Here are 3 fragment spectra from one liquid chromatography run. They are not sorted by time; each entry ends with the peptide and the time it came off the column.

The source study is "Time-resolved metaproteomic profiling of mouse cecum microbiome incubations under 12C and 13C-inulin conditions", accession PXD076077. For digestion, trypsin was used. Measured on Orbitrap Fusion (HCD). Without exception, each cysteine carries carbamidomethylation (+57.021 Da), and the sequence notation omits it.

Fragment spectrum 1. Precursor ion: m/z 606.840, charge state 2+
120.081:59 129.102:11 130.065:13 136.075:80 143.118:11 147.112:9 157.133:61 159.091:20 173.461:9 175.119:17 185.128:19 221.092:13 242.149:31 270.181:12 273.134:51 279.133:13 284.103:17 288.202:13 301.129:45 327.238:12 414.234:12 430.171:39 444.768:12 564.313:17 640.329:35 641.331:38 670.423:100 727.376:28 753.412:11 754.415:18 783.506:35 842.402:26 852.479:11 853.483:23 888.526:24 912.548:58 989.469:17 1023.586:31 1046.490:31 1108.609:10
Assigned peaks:
  175.119 y1 +R
  288.202 y2 +L
  670.423 y6
  783.506 y7 +L
  912.548 y8 +E
  301.129 b2 +WN
  430.171 b3 +E
  284.103 b2-NH3
  273.134 a2
  159.091 imm(W)
Ranked matches:
1. WNELPTALLR	very high, 99%
Retention time: 64.3 min

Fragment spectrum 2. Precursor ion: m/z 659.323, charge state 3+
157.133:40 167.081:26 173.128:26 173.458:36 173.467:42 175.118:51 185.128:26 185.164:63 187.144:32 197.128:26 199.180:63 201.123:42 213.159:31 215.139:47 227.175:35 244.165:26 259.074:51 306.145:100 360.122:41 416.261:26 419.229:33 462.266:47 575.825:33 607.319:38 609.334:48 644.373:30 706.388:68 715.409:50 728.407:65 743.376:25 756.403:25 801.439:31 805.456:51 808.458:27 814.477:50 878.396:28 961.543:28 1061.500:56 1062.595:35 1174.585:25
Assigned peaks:
  175.118 y1 +R
  416.261 y3 +QI
  644.373 y5 +LD
  715.409 y6 +A
  814.477 y7 +V
  961.543 y8 +F
  1062.595 y9 +T
  743.376 y13++
  259.074 b2-H2O
  360.122 b3-H2O
  419.229 int(TFVA)
Ranked matches:
1. EM(ox)TLNDGHTFVALDQIR	very high, 99%
Retention time: 49.1 min

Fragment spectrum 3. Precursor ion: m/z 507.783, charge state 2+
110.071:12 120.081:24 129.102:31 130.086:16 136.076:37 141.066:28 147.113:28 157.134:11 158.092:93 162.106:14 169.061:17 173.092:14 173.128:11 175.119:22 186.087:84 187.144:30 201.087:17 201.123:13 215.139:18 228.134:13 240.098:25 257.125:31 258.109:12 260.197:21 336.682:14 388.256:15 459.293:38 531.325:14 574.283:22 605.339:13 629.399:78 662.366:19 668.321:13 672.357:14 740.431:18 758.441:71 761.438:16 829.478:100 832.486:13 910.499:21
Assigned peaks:
  147.113 y1 +K
  260.197 y2 +L
  388.256 y3 +Q
  459.293 y4 +A
  629.399 y6 +GI
  758.441 y7 +E
  829.478 y8 +A
  186.087 b2 +NA
  257.125 b3 +A
  129.102 y1-H2O
  130.086 y1-NH3
  740.431 y7-H2O
  169.061 b2-NH3
  240.098 b3-NH3
  158.092 a2
  173.092 int(AE-CO)
  201.087 int(AE)
  258.109 int(AEG)
Ranked matches:
1. NAAEGIAQLK	very high, 99%
Retention time: 20.2 min